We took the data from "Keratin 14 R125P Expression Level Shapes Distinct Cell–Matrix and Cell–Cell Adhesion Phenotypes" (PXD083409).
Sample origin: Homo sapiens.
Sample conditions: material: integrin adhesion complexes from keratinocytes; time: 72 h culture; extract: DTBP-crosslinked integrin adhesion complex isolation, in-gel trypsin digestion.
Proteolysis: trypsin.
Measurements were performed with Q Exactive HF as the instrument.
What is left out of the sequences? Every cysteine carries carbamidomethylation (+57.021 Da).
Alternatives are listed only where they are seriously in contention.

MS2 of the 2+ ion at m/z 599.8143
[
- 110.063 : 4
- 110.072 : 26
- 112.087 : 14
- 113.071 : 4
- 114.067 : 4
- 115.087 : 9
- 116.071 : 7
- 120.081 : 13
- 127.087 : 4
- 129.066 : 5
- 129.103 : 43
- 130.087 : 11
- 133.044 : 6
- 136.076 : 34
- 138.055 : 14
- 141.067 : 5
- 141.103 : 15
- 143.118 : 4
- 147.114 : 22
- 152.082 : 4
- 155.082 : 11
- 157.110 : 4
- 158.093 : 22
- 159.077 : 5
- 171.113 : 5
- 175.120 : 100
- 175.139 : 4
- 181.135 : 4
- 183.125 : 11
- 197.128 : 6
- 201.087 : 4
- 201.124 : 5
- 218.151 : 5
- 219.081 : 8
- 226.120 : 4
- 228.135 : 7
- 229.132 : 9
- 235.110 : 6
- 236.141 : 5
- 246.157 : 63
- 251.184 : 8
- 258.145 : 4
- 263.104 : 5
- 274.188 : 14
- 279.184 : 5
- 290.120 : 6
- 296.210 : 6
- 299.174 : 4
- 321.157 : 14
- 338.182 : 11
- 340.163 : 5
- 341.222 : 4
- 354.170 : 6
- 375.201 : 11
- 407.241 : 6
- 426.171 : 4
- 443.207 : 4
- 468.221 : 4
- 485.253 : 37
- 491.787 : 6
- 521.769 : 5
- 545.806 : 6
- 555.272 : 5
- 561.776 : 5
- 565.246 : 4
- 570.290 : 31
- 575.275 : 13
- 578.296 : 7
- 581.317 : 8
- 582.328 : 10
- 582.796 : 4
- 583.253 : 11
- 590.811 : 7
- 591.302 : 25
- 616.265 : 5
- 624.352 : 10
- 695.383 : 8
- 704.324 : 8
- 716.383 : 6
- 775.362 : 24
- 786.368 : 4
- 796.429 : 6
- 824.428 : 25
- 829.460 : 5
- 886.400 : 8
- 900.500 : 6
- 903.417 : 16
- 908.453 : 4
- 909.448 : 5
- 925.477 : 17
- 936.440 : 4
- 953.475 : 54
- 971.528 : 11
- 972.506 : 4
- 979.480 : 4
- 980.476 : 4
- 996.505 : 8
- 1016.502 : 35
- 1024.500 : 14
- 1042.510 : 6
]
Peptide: [Delta:H(2)C(2)]-RLQAEAEEAR
P(correct): 0.85
Mods: an acetaldehyde adduct on the N-terminus
Monoisotopic mass: 1197.6102 Da
Cleavages seen: 9 of 9
Species: Homo sapiens
Fragment annotation:
112.087	R-NH3 immonium
157.110	y1-H2O
158.093	y1-NH3
175.120	y1
183.125	b1
201.087	int AE
229.132	y2-NH3
246.157	y2
279.184	b2-NH3
296.210	b2
375.201	y3
407.241	b3-NH3
443.207	y8-H2O^2
575.275	y5
590.811	precursor-H2O^2
591.302	precursor-NH3^2
624.352	b5
695.383	b6
704.324	y6
775.362	y7
796.429	a7
824.428	b7
886.400	y8-NH3
903.417	y8
925.477	a8
936.440	b8-NH3
953.475	b8
1016.502	y9
1024.500	b9